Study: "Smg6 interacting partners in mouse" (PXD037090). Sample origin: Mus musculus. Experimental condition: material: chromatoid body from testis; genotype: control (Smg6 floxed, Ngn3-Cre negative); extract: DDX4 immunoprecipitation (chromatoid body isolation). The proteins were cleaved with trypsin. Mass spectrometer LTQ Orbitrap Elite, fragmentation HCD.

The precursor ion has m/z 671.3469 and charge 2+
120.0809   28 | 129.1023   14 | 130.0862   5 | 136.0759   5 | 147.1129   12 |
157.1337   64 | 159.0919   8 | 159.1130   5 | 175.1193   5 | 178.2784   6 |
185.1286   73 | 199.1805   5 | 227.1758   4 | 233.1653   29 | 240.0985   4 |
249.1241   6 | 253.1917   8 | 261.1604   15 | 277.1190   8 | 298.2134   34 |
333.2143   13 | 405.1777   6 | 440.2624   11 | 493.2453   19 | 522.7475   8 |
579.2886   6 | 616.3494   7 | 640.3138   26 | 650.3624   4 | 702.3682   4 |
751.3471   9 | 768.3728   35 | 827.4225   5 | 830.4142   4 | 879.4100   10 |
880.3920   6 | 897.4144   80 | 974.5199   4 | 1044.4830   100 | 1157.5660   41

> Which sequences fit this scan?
{"ALLFEQFC[Carbamidomethyl]SVK": "99%"}

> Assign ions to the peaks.
immonium F 120.08 | y1-H2O 129.10 | y1-NH3 130.09 | y1 147.11 | a2 157.13 | b2 185.13 | internal LL-CO 199.18 | internal LL 227.18 | internal LF-CO 233.17 | internal FE-CO 249.12 | internal LF 261.16 | internal FE 277.12 | b3 298.21 | y3 333.21 | internal FEQ 405.18 | y4 493.25 | y8++ 522.75 | y9++ 579.29 | y5 640.31 | y6-NH3 751.35 | y6 768.37 | y7-H2O 879.41 | y7-NH3 880.39 | y7 897.41 | y8 1044.48 | y9 1157.57

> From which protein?
Tudor domain-containing protein 1 (Tdrd1, Q99MV1), residues 396 to 406.

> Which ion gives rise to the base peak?
m/z 1044.4830 is assigned as y8, that is, the last 8 residues (FEQFCSVK), charge 1+.

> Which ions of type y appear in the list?
y1, y3, y4, y5, y6, y7, y8 and y9.

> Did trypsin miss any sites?
None.